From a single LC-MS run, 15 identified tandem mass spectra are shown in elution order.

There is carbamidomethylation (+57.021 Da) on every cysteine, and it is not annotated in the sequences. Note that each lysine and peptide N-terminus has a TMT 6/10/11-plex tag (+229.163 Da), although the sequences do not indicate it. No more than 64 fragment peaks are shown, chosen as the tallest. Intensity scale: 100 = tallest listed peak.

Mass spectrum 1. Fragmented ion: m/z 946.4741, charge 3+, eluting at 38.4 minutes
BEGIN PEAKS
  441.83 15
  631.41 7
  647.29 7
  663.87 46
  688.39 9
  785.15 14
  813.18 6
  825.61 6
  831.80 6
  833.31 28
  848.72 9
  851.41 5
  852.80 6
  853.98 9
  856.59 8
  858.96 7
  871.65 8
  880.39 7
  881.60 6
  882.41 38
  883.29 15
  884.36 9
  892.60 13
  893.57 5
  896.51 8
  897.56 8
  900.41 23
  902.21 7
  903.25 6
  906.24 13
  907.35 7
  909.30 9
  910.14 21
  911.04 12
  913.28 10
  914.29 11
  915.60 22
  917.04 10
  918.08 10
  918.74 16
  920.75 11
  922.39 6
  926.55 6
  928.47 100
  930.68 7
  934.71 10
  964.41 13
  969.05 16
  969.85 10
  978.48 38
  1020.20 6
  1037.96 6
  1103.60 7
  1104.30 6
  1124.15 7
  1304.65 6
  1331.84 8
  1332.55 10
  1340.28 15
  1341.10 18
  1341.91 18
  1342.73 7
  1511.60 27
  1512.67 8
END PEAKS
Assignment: NSCATAGESCEDKSPPGPASK
Estimated confidence: high
Elemental formula: C108[13C]12H196N29[15N]3O42S2
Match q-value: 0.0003
Taxon: Homo sapiens
Order taken from the database: N1-C3, A4-T5, A6-E8, S9-D12, P18-K21
Peaks accounted for:
m/z 441.83: y7 2+
m/z 631.41: y4
m/z 663.87: y9 2+
m/z 688.39: y5
m/z 882.41: y7
m/z 883.29: y7 13C
m/z 900.41: y13-H2O 2+
m/z 909.30: y13 2+
m/z 934.71: b13 2+
m/z 978.48: b14 2+
m/z 1037.96: y16 2+
m/z 1104.30: b17 2+
m/z 1124.15: y18 2+
m/z 1511.60: b12
m/z 1512.67: b12 13C

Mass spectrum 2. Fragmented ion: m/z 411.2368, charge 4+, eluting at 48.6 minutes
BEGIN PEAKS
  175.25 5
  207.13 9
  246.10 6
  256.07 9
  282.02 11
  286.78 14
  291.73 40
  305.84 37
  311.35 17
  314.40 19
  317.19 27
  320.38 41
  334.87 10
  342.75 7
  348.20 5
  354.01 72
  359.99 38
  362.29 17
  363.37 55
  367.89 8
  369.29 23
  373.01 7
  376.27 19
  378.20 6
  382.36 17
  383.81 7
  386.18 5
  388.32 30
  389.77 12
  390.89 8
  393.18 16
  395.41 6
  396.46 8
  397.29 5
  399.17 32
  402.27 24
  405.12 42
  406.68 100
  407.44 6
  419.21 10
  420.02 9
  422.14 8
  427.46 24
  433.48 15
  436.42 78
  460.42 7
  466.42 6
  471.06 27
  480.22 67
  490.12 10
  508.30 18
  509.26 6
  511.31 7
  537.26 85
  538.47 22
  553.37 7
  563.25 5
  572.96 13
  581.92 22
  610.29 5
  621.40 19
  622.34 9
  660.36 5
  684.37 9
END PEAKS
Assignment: KFHSFGYAAR
Estimated confidence: very high
Elemental formula: C72[13C]8H118N18[15N]2O17
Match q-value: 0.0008
Taxon: Homo sapiens
Order taken from the database: K1-F2
Peaks accounted for:
m/z 175.25: y1
m/z 246.10: y2
m/z 317.19: y3
m/z 342.75: y6 2+
m/z 367.89: b2 2+
m/z 386.18: y7 2+
m/z 406.68: parent-H2O 4+
m/z 436.42: b3 2+
m/z 480.22: y4
m/z 537.26: y5
m/z 553.37: b5 2+
m/z 572.96: b6-H2O 2+
m/z 581.92: b6 2+
m/z 684.37: y6

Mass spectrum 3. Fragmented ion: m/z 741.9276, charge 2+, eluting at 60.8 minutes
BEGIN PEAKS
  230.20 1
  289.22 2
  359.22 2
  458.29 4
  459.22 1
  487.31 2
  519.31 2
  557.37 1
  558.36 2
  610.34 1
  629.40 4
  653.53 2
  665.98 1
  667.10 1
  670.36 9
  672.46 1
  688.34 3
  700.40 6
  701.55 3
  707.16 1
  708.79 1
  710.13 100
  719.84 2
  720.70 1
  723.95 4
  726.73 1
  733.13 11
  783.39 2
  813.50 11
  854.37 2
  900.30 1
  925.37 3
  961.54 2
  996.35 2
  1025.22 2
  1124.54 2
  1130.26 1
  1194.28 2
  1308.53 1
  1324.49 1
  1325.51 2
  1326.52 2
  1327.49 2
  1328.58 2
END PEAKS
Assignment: EQAAALPPTLSR
Estimated confidence: very high
Elemental formula: C62[13C]4H112N17[15N]O20
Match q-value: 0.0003
Taxon: Homo sapiens
Order taken from the database: Q2-A3, P7-R12
Peaks accounted for:
m/z 458.29: y4-H2O
m/z 558.36: b3
m/z 629.40: b4
m/z 653.53: y6-NH3
m/z 670.36: y6
m/z 700.40: b5
m/z 701.55: b5 13C
m/z 733.13: parent-H2O 2+
m/z 813.50: b6
m/z 854.37: y8
m/z 925.37: y9
m/z 1124.54: y11

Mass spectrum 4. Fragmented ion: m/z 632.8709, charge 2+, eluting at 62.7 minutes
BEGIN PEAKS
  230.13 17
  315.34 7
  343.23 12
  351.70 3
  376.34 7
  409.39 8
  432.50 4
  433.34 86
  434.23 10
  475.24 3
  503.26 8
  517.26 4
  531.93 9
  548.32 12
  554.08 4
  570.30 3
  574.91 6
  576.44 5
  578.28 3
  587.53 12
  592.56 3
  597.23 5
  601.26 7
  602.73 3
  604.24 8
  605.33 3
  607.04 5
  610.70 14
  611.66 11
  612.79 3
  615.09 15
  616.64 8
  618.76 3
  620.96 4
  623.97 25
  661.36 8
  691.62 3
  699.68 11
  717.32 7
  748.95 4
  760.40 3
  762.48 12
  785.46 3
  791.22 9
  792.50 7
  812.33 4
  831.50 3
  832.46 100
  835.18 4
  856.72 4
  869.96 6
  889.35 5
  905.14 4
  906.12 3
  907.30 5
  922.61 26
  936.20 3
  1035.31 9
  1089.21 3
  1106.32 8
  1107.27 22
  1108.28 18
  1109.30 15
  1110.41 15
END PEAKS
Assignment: LCTLDGK
Estimated confidence: very high
Elemental formula: C49[13C]8H99N11[15N]2O16S
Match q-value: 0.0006
Taxon: Homo sapiens
Order taken from the database: none
Peaks accounted for:
m/z 315.34: a1
m/z 343.23: b1
m/z 376.34: y1
m/z 433.34: y2
m/z 434.23: y2 13C
m/z 475.24: a2
m/z 503.26: b2
m/z 548.32: y3
m/z 576.44: a3
m/z 604.24: b3
m/z 605.33: b3 13C
m/z 623.97: parent-H2O 2+
m/z 661.36: y4
m/z 717.32: b4
m/z 762.48: y5
m/z 832.46: b5
m/z 889.35: b6
m/z 922.61: y6

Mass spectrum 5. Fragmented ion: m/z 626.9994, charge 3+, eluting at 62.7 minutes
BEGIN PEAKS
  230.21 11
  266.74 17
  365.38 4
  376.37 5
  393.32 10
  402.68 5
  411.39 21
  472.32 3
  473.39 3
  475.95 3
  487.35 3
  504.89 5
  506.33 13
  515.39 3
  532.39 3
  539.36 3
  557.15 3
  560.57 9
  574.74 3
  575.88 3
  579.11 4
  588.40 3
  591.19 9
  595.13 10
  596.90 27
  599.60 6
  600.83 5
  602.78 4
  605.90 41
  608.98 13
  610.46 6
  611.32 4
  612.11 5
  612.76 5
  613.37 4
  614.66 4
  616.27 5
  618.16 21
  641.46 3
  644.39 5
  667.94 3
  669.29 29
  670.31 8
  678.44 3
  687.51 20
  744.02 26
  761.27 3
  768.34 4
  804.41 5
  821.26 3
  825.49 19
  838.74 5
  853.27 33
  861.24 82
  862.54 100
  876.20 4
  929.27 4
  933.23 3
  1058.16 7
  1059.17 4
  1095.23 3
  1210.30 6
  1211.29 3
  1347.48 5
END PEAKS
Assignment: YLYPYECEKR
Estimated confidence: very high
Elemental formula: C81[13C]8H133N17[15N]2O23S
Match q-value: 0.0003
Taxon: Homo sapiens
Order taken from the database: C7-E8
Peaks accounted for:
m/z 266.74: y2 2+
m/z 393.32: b1
m/z 411.39: y4 2+
m/z 475.95: y5 2+
m/z 506.33: b2
m/z 532.39: y2
m/z 557.15: y6 2+
m/z 596.90: y7-H2O 2+
m/z 605.90: y7 2+
m/z 641.46: a3
m/z 644.39: y3-NH3
m/z 669.29: b3
m/z 670.31: b3 13C
m/z 687.51: y8 2+
m/z 744.02: y9 2+
m/z 804.41: y4-NH3
m/z 821.26: y4
m/z 853.27: b9 2+
m/z 929.27: b5
m/z 1347.48: b8

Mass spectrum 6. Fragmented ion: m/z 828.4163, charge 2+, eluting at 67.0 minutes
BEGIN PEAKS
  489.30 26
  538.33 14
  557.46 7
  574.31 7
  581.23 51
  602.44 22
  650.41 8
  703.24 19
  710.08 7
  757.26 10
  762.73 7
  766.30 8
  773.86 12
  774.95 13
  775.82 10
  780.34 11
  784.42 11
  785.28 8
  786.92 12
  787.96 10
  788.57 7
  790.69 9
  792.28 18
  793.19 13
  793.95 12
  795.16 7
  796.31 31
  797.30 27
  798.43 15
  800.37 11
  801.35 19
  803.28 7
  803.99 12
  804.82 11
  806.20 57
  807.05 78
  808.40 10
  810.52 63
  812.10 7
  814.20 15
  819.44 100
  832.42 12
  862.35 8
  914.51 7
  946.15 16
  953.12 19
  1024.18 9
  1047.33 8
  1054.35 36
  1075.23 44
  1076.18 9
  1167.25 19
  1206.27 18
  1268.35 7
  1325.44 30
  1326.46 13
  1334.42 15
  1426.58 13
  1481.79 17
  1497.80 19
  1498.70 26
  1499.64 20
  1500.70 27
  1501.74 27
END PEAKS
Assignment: TGTLTENEMQFR
Estimated confidence: very high
Elemental formula: C67[13C]4H115N18[15N]O24S
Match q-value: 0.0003
Taxon: Homo sapiens
Order taken from the database: F11-R12
Peaks accounted for:
m/z 489.30: b3
m/z 574.31: a4
m/z 581.23: y4
m/z 602.44: b4
m/z 703.24: b5
m/z 710.08: y5
m/z 814.20: b6-H2O
m/z 819.44: parent-H2O 2+
m/z 832.42: b6
m/z 946.15: b7
m/z 953.12: y7
m/z 1047.33: a8
m/z 1054.35: y8
m/z 1075.23: b8
m/z 1076.18: b8 13C
m/z 1167.25: y9
m/z 1206.27: b9
m/z 1268.35: y10
m/z 1325.44: y11
m/z 1326.46: y11 13C
m/z 1334.42: b10

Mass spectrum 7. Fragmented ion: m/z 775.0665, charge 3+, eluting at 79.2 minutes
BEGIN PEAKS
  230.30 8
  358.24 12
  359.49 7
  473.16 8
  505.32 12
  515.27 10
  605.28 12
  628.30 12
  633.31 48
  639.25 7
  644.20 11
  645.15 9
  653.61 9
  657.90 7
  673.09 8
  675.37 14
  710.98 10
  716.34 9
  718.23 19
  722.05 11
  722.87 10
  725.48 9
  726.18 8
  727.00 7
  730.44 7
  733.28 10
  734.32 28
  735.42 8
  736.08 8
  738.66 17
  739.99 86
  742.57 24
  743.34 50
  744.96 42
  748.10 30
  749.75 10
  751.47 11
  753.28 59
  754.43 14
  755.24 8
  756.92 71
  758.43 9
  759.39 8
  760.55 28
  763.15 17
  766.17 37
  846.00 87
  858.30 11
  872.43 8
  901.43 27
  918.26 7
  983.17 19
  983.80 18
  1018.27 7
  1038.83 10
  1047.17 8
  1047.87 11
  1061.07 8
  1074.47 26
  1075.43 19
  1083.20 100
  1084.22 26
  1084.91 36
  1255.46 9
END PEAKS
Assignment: QFQPQCQVCAEWKR
Estimated confidence: very high
Elemental formula: C96[13C]8H161N27[15N]2O27S2
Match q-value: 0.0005
Taxon: Homo sapiens
Order taken from the database: Q7-E11, W12-R14
Peaks accounted for:
m/z 358.24: b1
m/z 505.32: b2
m/z 515.27: y2-NH3
m/z 605.28: a3
m/z 633.31: b3
m/z 653.61: y8 2+
m/z 718.23: y3
m/z 730.44: b4
m/z 733.28: y9 2+
m/z 846.00: y11 2+
m/z 858.30: b5
m/z 983.80: y13 2+
m/z 1018.27: b6

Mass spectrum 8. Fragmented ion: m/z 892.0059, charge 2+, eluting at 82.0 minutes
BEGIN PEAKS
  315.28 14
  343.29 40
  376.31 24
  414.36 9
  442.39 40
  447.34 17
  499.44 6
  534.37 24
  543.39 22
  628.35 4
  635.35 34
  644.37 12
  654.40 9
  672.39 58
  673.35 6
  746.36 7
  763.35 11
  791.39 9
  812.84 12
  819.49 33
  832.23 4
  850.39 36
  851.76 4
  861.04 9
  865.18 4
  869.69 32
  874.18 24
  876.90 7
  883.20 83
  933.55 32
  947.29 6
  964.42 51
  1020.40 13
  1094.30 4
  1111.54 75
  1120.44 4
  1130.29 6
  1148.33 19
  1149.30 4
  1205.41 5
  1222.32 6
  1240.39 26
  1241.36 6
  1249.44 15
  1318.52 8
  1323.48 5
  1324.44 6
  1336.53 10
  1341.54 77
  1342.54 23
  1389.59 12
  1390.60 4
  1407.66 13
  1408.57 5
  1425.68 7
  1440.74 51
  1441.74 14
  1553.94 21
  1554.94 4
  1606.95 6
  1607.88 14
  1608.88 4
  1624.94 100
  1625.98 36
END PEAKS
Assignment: LVTEFNSQTSAK
Estimated confidence: very high
Elemental formula: C73[13C]8H133N17[15N]2O25
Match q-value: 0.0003
Taxon: Homo sapiens
Order taken from the database: none
Peaks accounted for:
m/z 315.28: a1
m/z 343.29: b1
m/z 376.31: y1
m/z 414.36: a2
m/z 442.39: b2
m/z 447.34: y2
m/z 534.37: y3
m/z 543.39: b3
m/z 635.35: y4
m/z 644.37: a4
m/z 654.40: b4-H2O
m/z 672.39: b4
m/z 673.35: b4 13C
m/z 746.36: y5-NH3
m/z 763.35: y5
m/z 791.39: a5
m/z 819.49: b5
m/z 850.39: y6
m/z 883.20: parent-H2O 2+
m/z 933.55: b6
m/z 964.42: y7
m/z 1020.40: b7
m/z 1111.54: y8
m/z 1341.54: y10
m/z 1342.54: y10 13C
m/z 1407.66: b11
m/z 1408.57: b11 13C
m/z 1440.74: y11
m/z 1441.74: y11 13C

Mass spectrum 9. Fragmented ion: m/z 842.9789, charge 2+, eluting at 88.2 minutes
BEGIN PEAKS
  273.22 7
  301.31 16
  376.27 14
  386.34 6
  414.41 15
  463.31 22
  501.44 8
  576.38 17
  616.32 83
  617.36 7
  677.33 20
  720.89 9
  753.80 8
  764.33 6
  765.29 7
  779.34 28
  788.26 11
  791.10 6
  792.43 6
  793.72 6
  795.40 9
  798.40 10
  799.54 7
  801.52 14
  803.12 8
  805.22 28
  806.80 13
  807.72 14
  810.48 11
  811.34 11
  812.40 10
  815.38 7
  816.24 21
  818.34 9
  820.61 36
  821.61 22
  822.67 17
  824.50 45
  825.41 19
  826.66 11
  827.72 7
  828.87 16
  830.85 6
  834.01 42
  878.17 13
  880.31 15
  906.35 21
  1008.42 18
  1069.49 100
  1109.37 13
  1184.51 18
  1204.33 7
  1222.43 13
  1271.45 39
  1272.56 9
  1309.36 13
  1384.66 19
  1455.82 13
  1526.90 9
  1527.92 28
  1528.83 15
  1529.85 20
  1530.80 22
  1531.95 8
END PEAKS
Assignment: AISDYTQTLSK
Estimated confidence: very high
Elemental formula: C69[13C]8H127N15[15N]2O24
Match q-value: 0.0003
Order taken from the database: none
Peaks accounted for:
m/z 273.22: a1
m/z 301.31: b1
m/z 376.27: y1
m/z 386.34: a2
m/z 414.41: b2
m/z 463.31: y2
m/z 501.44: b3
m/z 576.38: y3
m/z 616.32: b4
m/z 617.36: b4 13C
m/z 677.33: y4
m/z 779.34: b5
m/z 805.22: y5
m/z 834.01: parent-H2O 2+
m/z 880.31: b6
m/z 906.35: y6
m/z 1008.42: b7
m/z 1069.49: y7
m/z 1109.37: b8
m/z 1184.51: y8
m/z 1222.43: b9
m/z 1271.45: y9
m/z 1272.56: y9 13C
m/z 1384.66: y10

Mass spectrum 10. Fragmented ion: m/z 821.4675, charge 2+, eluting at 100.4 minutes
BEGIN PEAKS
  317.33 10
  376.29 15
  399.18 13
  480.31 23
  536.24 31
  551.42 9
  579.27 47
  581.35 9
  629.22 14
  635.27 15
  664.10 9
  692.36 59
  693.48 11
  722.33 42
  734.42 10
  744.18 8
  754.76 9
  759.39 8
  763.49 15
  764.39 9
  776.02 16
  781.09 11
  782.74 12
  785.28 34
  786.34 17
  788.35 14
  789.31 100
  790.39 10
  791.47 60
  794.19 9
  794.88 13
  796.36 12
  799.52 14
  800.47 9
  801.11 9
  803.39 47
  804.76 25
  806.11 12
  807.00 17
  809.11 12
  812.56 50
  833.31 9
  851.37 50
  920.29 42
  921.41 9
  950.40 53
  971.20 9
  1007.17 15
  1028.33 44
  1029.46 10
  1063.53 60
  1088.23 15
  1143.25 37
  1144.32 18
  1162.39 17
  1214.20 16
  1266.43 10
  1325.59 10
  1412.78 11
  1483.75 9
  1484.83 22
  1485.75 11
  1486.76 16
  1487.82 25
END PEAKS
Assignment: SYVLVESVCK
Estimated confidence: very high
Elemental formula: C68[13C]8H126N14[15N]2O21S
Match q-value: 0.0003
Taxon: Homo sapiens
Order taken from the database: none
Peaks accounted for:
m/z 376.29: y1
m/z 480.31: b2
m/z 536.24: y2
m/z 551.42: a3
m/z 579.27: b3
m/z 635.27: y3
m/z 692.36: b4
m/z 693.48: b4 13C
m/z 722.33: y4
m/z 791.47: b5
m/z 812.56: parent-H2O 2+
m/z 851.37: y5
m/z 950.40: y6
m/z 1063.53: y7
m/z 1325.59: y9

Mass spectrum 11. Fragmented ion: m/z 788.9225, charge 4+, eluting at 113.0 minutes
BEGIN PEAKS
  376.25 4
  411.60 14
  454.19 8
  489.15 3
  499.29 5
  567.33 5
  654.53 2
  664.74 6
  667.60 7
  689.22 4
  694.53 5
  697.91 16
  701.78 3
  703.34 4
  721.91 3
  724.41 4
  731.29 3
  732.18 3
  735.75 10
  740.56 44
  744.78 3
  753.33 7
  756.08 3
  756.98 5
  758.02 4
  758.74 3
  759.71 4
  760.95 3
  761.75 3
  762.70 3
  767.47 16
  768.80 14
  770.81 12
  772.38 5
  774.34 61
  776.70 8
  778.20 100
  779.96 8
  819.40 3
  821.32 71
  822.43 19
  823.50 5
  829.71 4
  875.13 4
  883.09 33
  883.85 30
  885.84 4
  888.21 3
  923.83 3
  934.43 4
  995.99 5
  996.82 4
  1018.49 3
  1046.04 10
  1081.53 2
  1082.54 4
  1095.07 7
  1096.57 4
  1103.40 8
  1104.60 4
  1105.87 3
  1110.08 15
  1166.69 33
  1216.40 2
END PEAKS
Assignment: HGSGESSAPLRVETQPEVQLPGPAPNLR
Estimated confidence: high
Elemental formula: C133[13C]4H223N40[15N]O44
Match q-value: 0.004
Taxon: Homo sapiens
Order taken from the database: H1-E13, T14-V18, G22-A24, P25-R28
Peaks accounted for:
m/z 411.60: y8 2+
m/z 499.29: y4
m/z 697.91: b18 3+
m/z 724.41: y7
m/z 740.56: b19 3+
m/z 768.80: b13 2+
m/z 778.20: b20 3+
m/z 821.32: y8
m/z 822.43: y8 13C
m/z 934.43: y9
m/z 1046.04: b18 2+
m/z 1110.08: b19 2+
m/z 1166.69: b20 2+

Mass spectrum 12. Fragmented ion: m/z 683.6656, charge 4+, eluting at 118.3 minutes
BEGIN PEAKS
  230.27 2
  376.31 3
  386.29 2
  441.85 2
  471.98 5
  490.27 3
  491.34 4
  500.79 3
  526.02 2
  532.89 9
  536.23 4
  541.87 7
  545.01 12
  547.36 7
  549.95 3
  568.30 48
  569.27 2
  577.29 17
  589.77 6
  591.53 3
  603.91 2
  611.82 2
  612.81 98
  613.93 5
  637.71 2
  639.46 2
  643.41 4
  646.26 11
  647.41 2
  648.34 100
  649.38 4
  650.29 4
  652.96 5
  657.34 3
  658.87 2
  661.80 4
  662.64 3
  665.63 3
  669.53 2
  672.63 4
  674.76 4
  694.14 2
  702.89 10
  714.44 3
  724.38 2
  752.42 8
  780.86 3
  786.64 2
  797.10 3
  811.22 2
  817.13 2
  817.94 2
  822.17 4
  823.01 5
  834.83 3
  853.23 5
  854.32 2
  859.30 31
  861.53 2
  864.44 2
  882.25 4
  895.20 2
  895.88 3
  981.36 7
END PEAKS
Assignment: IKLEGVAEETDNLQKK
Estimated confidence: high
Elemental formula: C110[13C]16H215N25[15N]4O36
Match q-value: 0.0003
Taxon: Homo sapiens
Order taken from the database: I1-E9, T10-D11, N12-K15
Peaks accounted for:
m/z 376.31: y1
m/z 545.01: y5 2+
m/z 714.44: b9 2+

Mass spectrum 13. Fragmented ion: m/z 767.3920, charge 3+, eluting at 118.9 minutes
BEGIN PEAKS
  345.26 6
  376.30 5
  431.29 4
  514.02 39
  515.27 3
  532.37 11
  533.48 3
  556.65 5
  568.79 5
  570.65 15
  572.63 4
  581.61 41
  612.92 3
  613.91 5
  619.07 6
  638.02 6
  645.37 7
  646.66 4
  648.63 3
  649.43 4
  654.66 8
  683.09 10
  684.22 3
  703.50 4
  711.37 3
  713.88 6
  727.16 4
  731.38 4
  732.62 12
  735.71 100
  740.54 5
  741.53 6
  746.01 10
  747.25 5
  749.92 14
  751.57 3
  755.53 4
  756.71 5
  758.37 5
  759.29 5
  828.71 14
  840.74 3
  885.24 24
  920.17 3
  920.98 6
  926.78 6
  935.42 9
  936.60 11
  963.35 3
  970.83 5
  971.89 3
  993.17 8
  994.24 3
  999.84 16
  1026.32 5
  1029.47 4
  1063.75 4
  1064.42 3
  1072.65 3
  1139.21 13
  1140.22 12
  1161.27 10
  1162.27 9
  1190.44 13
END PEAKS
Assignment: HYFYADLPAGYQITQQR
Estimated confidence: very high
Elemental formula: C104[13C]4H155N26[15N]O29
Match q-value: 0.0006
Taxon: Homo sapiens
Order taken from the database: H1-D6, Y11-Q12, Q16-R17
Peaks accounted for:
m/z 431.29: y3
m/z 514.02: b6 2+
m/z 532.37: y4 or y9 2+
m/z 570.65: b7 2+
m/z 581.61: y10 2+
m/z 654.66: b9 2+
m/z 683.09: b10 2+
m/z 828.71: b12 2+
m/z 885.24: b13 2+
m/z 935.42: b14 2+
m/z 936.60: y7
m/z 999.84: b15 2+
m/z 1026.32: b6
m/z 1064.42: y9
m/z 1139.21: b7
m/z 1140.22: b7 13C
m/z 1161.27: y10
m/z 1162.27: y10 13C

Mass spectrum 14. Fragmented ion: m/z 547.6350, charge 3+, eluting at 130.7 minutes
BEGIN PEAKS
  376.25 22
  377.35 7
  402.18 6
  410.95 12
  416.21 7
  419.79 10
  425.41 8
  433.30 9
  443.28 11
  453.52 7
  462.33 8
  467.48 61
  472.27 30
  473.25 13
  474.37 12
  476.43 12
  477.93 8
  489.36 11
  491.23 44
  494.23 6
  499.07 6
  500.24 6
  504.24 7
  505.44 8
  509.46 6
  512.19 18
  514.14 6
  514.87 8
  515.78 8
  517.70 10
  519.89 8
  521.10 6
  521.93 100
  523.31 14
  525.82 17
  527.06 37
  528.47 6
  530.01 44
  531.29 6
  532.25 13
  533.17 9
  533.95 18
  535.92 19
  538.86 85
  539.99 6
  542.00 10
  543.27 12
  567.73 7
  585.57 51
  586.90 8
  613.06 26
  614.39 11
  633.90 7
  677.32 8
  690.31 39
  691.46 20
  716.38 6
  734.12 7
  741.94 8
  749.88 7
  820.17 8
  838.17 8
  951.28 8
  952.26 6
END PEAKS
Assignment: TQEYSIFAPLSR
Estimated confidence: high
Elemental formula: C72[13C]4H118N17[15N]O22
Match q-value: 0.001
Taxon: Homo sapiens
Order taken from the database: T1-E3, Y4-S5, L10-R12
Peaks accounted for:
m/z 402.18: y7 2+
m/z 467.48: b6-H2O 2+
m/z 472.27: y4
m/z 473.25: y4 13C
m/z 476.43: b6 2+
m/z 527.06: y9 2+
m/z 543.27: y5
m/z 585.57: b8 2+
m/z 633.90: b9 2+
m/z 690.31: y6 or b10 2+
m/z 951.28: b6
m/z 952.26: b6 13C

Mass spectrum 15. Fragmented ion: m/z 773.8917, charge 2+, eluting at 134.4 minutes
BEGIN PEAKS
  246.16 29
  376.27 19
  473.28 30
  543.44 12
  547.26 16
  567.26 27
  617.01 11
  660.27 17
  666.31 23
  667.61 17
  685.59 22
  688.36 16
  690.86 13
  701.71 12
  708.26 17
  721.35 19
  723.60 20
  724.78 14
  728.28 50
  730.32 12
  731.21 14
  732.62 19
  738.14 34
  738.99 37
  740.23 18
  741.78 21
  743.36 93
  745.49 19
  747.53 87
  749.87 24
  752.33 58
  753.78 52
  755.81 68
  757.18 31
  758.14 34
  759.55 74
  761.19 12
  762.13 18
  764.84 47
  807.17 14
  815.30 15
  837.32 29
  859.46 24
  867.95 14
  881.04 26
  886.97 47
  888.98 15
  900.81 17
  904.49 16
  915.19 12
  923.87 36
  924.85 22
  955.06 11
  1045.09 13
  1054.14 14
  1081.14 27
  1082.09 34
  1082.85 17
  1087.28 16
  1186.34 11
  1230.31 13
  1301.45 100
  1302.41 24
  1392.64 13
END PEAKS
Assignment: SYFMESLVDAR
Estimated confidence: high
Elemental formula: C66[13C]4H108N15[15N]O21S
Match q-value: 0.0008
Taxon: Homo sapiens
Order taken from the database: Y2-M4, S6-L7, A10-R11
Peaks accounted for:
m/z 246.16: y2
m/z 660.27: y6
m/z 730.32: a4
m/z 758.14: b4
m/z 764.84: parent-H2O 2+
m/z 1087.28: b7
m/z 1186.34: b8
m/z 1230.31: y10
m/z 1301.45: b9
m/z 1302.41: b9 13C

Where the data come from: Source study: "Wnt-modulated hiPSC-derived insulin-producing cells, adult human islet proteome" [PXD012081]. Sampled organism(s): Homo sapiens. The sample: run type: fraction series; material: hiPSC-derived pancreatic endocrine cells and adult pancreatic islets (mixed in TMT pool); extract: basic pH reversed-phase peptide fraction. Peptides were generated by digestion with trypsin. Instrument: Orbitrap Fusion, CID. MS2 resolution: low (0.5 m/z tolerance).